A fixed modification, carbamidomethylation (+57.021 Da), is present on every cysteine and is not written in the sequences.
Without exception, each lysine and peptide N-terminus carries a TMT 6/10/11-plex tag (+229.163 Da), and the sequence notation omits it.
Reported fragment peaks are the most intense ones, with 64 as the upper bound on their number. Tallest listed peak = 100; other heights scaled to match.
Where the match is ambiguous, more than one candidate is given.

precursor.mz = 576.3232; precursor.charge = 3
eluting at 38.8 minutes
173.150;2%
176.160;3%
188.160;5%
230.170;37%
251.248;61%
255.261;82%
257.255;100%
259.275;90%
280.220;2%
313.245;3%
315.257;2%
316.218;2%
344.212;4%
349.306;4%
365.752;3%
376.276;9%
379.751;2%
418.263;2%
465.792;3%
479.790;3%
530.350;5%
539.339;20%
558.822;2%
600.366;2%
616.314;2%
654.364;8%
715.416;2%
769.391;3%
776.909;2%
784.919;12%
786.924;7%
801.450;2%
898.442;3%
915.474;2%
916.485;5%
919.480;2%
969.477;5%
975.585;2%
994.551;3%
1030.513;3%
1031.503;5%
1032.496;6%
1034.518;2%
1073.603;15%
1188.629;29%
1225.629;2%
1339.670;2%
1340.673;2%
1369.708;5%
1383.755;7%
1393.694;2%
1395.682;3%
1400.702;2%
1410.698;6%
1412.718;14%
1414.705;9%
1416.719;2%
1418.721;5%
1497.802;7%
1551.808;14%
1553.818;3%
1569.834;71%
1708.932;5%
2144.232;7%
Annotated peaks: 230.17 = tag ion, 316.22 = a1, 344.21 = b1, 376.28 = y1, 379.75 = b3++, 479.79 = b5++, 539.34 = y2, 654.36 = y3, 769.39 = y4, 898.44 = y5, 969.48 = y6, 1073.60 = b6, 1188.63 = b7, 1383.76 = y8
Likeliest peptide: NGKAEDN(deam)YK
Certainty: 0.99
PTMs: deamidation on N7
Monoisotopic mass: 1725.9506 Da
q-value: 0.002

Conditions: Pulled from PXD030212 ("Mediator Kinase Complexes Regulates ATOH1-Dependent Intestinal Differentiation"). The sample comes from Mus musculus. Sample conditions: material: small intestinal organoids. Proteins were cut into peptides with trypsin. The experiment used Orbitrap Exploris 480 as its mass spectrometer.